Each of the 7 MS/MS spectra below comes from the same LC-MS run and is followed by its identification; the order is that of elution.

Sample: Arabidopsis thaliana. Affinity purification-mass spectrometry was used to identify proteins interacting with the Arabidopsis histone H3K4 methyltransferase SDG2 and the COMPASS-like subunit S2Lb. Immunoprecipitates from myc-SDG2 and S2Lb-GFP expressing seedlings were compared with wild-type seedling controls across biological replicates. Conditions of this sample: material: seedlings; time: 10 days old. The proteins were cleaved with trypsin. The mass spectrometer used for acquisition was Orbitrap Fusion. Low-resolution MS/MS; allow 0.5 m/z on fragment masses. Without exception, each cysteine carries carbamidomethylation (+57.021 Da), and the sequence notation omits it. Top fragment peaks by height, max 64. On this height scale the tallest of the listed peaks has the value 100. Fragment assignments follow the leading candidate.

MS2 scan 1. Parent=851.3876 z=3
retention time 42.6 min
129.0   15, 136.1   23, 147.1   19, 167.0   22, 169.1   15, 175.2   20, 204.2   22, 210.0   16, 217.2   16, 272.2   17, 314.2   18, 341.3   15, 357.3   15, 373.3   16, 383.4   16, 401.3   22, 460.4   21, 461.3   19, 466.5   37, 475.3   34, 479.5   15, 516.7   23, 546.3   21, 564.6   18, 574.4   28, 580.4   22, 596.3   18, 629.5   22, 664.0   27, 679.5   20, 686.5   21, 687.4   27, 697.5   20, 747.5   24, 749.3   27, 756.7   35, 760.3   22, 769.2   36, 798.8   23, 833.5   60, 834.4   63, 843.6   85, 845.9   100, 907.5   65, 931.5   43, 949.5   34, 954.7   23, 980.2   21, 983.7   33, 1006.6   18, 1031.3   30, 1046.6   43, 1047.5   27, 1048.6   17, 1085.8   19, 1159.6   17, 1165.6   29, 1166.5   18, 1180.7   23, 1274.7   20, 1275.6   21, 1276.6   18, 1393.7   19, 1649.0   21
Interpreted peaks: 147.1 y1 +K; 686.5 y7; 931.5 y10 +TGS; 1046.6 y11 +D; 1159.6 y12 +L; 580.4 y12++; 1274.7 y13 +D; 749.3 b6; 949.5 b8 +VT; 475.3 b8++; 1165.6 b10 +TD; 1393.7 b12 +LD; 697.5 b12++; 1031.3 b19++; 217.2 y2-NH3; 401.3 b3-H2O; 466.5 y10++ or b8-H2O++; 1047.5 y11 isotope; 1166.5 b10 isotope
Ranked matches:
- RFDDTNVTTDLDLDTGSGHNSGSK, 99%
Modified residues: none; Precursor error: -0.5 ppm; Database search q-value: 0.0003

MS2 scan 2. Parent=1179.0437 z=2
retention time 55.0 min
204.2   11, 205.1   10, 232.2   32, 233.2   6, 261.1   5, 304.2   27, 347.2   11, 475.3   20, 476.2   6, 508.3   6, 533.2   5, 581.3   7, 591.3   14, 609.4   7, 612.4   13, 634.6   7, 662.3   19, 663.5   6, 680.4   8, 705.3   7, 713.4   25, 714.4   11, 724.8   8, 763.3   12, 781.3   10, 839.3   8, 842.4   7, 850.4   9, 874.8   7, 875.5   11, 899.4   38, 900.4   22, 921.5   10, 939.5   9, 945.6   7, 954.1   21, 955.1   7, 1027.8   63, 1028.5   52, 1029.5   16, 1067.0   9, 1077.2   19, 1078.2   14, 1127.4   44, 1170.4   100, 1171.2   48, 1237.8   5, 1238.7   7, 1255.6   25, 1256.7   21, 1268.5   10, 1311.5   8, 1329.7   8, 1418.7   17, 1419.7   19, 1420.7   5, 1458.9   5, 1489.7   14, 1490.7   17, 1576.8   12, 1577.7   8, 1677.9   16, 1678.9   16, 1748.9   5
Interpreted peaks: 232.2 y2 +GR; 347.2 y3 +D; 475.3 y4 +Q; 612.4 y5 +H; 713.4 y6 +T; 842.4 y7 +E; 899.4 y8 +G; 1028.5 y9 +E; 1127.4 y10 +V; 1255.6 y11 +Q; 1418.7 y12 +Y; 1489.7 y13 +A; 1576.8 y14 +S; 1677.9 y15 +T; 1748.9 y16 +A; 954.1 y18++ +GT; 1027.8 y19++ +F; 1077.2 y20++ +V; 205.1 b2 +GF; 304.2 b3 +V; 508.3 b5 +FG; 609.4 b6 +T; 680.4 b7 +A; 781.3 b8 +T; 939.5 b10 +SA; 1329.7 b13 +YQV; 1458.9 b14 +E; 1238.7 y11-NH3; 591.3 b6-H2O; 662.3 b7-H2O; 763.3 b8-H2O; 850.4 b9-H2O; 921.5 b10-H2O; 581.3 a6; 1170.4 p-H2O++; 476.2 y4 isotope; 714.4 y6 isotope; 900.4 y8 isotope; 1029.5 y9 isotope; 1256.7 y11 isotope; 1577.7 y14 isotope; 1678.9 y15 isotope
Ranked matches:
- GFVFGTATSAYQVEGETHQDGR, 99%
Modified residues: none; Precursor error: +0.4 ppm; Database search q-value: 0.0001

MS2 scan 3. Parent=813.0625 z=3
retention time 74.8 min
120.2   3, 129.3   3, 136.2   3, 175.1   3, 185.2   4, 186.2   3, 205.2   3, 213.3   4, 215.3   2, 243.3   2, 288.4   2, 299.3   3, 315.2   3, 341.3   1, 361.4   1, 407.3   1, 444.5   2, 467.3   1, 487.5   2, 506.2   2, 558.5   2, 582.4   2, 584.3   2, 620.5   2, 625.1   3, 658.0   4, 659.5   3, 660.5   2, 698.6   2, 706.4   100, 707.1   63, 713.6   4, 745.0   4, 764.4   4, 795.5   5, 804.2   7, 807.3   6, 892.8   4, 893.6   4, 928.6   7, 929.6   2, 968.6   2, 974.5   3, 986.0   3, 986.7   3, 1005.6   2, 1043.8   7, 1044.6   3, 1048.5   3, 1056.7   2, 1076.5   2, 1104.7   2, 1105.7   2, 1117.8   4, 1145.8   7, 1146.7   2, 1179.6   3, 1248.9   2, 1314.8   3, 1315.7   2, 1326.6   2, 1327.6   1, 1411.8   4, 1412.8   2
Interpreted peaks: 175.1 y1 +R; 558.5 y5; 974.5 y9; 928.6 y16++; 986.0 y17++ +D; 1043.8 y18++ +D; 1145.8 y20++ +GF; 205.2 b2 +FG; 807.3 p-H2O+++; 136.2 immonium Y
Ranked matches:
- FGFDDAFNYKEESDLTAALKR, 90%
Modified residues: none; Precursor error: +2.4 ppm; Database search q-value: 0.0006

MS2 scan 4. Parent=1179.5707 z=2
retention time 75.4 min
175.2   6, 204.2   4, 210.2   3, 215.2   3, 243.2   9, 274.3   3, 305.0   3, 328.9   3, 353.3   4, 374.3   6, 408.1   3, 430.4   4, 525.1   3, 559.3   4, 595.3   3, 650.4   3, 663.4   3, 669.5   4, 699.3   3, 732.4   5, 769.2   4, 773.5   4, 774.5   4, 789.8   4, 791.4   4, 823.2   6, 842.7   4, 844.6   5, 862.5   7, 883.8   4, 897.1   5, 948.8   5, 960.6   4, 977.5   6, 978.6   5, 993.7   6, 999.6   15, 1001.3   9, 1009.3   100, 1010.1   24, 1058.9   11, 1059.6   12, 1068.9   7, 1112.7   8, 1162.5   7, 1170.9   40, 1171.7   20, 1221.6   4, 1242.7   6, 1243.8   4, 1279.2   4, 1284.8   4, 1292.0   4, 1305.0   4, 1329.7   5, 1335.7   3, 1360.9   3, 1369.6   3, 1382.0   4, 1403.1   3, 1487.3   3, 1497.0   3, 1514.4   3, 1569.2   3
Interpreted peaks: 175.2 y1 +R; 274.3 y2 +V; 430.4 y4 +GV; 559.3 y5 +E; 862.5 y8 +STD; 999.6 y9 +H; 1112.7 y10 +L; 960.6 y16++; 1009.3 y17++ +P; 1058.9 y18++ +V; 243.2 b2 +EL; 215.2 a2; 1170.9 p-H2O++
Ranked matches:
- ELVPFEECLELHSTDEGVVR, 99%
Modified residues: only the fixed ones; Precursor error: +2.5 ppm; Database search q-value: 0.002

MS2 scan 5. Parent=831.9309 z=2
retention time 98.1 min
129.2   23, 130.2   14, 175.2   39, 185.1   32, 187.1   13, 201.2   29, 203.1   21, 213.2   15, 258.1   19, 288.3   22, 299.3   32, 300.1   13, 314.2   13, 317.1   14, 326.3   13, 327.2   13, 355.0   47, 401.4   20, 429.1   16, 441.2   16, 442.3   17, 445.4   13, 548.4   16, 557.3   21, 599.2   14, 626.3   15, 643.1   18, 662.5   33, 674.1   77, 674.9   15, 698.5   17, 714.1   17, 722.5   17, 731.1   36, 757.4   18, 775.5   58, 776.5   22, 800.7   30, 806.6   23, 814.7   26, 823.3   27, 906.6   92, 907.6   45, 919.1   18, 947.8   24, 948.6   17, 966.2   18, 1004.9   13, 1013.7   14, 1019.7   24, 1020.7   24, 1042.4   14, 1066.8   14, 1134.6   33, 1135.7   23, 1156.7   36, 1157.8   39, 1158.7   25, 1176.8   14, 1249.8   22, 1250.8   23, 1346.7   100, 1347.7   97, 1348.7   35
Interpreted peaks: 288.3 y2 +IR; 401.4 y3 +I; 548.4 y4 +F; 662.5 y5 +N; 775.5 y6 +L; 906.6 y7 +M; 1019.7 y8 +I; 1134.6 y9 +D; 1249.8 y10 +D; 1346.7 y11 +P; 674.1 y11++; 731.1 y12++ +N; 203.1 b2 +TT; 317.1 b3 +N; 757.4 b7; 185.1 b2-H2O; 299.3 b3-H2O; 626.3 b6-H2O; 175.2 y1 or a2; 776.5 y6 isotope; 907.6 y7 isotope; 1135.7 y9 isotope; 1347.7 y11 isotope
Ranked matches:
- TTNPDDIMLNFIIR, 99%
Modified residues: none; Precursor error: +1.5 ppm; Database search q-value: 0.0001

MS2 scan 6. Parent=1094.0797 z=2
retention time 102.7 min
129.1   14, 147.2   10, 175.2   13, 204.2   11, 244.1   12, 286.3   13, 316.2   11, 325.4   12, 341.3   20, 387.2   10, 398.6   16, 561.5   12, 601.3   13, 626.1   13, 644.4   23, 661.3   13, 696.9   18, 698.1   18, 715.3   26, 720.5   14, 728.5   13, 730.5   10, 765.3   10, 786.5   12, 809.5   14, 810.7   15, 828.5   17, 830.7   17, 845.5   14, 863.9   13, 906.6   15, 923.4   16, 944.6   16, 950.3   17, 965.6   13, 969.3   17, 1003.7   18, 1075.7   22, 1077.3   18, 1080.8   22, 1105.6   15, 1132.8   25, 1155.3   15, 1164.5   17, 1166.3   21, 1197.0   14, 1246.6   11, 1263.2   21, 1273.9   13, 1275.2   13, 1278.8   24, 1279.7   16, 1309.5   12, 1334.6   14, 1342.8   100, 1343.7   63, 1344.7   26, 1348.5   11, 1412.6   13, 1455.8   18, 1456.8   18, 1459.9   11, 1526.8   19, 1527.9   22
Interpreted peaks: 147.2 y1 +K; 244.1 y2 +P; 341.3 y3 +P; 1342.8 y12; 1455.8 y13 +L; 728.5 y13++; 1526.8 y14 +A; 661.3 b6; 845.5 b8 +AL; 129.1 y1-H2O; 644.4 b6-NH3; 715.3 b7-NH3; 828.5 b8-NH3; 1343.7 y12 isotope; 1456.8 y13 isotope; 1527.9 y14 isotope
Ranked matches:
- NTFANLALPLFSM[Oxidation]AEPLPPK, 90%
Modified residues: oxidation on M13; Precursor error: +0.1 ppm; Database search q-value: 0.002

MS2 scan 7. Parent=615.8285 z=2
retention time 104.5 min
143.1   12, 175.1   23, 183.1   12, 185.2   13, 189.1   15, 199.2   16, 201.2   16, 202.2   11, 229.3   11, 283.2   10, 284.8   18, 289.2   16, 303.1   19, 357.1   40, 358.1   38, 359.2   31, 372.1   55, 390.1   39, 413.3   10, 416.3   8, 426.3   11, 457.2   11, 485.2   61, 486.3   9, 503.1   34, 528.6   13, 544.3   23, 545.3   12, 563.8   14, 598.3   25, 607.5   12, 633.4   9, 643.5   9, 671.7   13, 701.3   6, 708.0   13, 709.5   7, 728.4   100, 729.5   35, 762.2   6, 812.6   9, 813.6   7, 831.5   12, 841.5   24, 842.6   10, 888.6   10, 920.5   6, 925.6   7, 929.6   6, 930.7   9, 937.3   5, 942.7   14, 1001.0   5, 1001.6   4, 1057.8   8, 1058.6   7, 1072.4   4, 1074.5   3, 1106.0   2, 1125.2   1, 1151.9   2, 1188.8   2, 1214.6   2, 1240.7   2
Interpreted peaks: 175.1 y1 +R; 303.1 y2 +Q; 416.3 y3 +L; 544.3 y4 +Q; 728.4 y6 +IA; 841.5 y7 +L; 942.7 y8 +T; 289.2 b2 +[Acetyl]-MD; 390.1 b3 +T; 503.1 b4 +L; 925.6 y8-NH3; 372.1 b3-H2O; 485.2 b4-H2O; 598.3 b5-H2O or y5-NH3; 486.3 b4-H2O isotope; 729.5 y6 isotope; 842.6 y7 isotope
Ranked matches:
- [Acetyl]-MDTLIAQLQR, 99%
Modified residues: acetylation on the N-terminus; Precursor error: -1.1 ppm; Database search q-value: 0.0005; Organism: Arabidopsis thaliana